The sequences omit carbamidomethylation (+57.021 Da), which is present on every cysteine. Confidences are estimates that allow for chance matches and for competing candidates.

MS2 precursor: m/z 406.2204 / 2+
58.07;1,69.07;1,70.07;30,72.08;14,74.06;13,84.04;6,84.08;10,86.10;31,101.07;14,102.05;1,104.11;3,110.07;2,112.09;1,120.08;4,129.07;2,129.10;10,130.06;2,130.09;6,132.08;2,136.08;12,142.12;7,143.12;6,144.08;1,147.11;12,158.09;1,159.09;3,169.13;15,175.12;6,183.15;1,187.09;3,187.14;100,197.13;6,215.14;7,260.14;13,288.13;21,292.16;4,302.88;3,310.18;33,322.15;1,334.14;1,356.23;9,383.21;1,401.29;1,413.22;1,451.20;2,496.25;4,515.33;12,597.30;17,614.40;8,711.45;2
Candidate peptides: {"TITAFMK": 0.40}
Measured neutral mass: 810.426 Da
Marked peaks: 187.14 a2; 86.10 imm. L/I; 597.30 y5; 74.06 a1; 147.11 y1; 129.10 y1-H2O; 84.08 imm. K-NH3; 215.14 b2; 197.13 b2-H2O; 130.09 y1-NH3; 496.25 y4; 120.08 imm. F

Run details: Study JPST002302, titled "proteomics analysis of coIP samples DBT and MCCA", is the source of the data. Species sampled: Mus musculus. Sample details: treatment: anti-MCCA antibody pull-down. enzyme=trypsin. Measured on Q Exactive (HCD).